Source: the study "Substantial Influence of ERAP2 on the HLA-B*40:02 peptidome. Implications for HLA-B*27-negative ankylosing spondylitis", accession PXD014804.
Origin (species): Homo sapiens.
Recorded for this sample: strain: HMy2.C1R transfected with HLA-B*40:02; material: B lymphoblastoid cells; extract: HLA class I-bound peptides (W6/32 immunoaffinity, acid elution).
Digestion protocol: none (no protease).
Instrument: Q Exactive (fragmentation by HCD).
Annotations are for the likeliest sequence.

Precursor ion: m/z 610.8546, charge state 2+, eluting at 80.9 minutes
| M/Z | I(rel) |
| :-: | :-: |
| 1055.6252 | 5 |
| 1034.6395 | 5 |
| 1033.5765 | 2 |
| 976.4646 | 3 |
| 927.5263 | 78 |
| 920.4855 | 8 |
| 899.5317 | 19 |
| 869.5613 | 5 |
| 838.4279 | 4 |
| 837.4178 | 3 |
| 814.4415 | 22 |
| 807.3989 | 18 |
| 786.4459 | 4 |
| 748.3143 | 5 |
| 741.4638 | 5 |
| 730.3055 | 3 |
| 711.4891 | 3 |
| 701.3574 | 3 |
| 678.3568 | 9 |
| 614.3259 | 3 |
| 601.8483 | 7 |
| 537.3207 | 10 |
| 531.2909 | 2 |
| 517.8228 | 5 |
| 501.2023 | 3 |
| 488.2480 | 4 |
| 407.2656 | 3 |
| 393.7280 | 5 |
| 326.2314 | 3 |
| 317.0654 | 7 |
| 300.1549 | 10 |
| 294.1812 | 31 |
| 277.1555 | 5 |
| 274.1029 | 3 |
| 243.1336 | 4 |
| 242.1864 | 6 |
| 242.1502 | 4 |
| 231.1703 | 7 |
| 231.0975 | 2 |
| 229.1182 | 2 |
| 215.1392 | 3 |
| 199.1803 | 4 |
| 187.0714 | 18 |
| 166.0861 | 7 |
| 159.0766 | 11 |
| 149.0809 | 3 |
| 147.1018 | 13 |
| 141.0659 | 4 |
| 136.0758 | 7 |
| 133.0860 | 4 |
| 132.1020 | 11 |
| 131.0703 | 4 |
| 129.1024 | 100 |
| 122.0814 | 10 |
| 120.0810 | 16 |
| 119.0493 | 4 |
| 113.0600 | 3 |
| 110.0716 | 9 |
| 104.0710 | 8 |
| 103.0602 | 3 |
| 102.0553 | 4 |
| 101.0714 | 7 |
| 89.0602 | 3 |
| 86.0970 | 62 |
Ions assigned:
- imm. L/I, 86.0970
- imm. E, 102.0553
- imm. F, 120.0810
- a2, 159.0766
- y1, 166.0861
- b2, 187.0714
- internal-IK, 242.1864
- b3, 274.1029
- y2-17, 277.1555
- y2, 294.1812
- y3, 407.2656
- y9(2+), 517.8228
- precursor-18(2+), 601.8483
- b6, 614.3259
- b7, 701.3574
- a8, 786.4459
- b8, 814.4415
- a9, 899.5317
- b9, 927.5263
- y9, 1034.6395
- b10, 1055.6252
Putative peptide: GESALRSLIKF [very strong]
Molecular formula: C55H93N15O16; Explained intensity: 49%; Bond coverage: 7 of 10; From protein: BLOC-2 complex member HPS5 (HPS5, Q9UPZ3); Observed mass: 1219.695 Da; Order taken from the database: G1-E2, A4-R6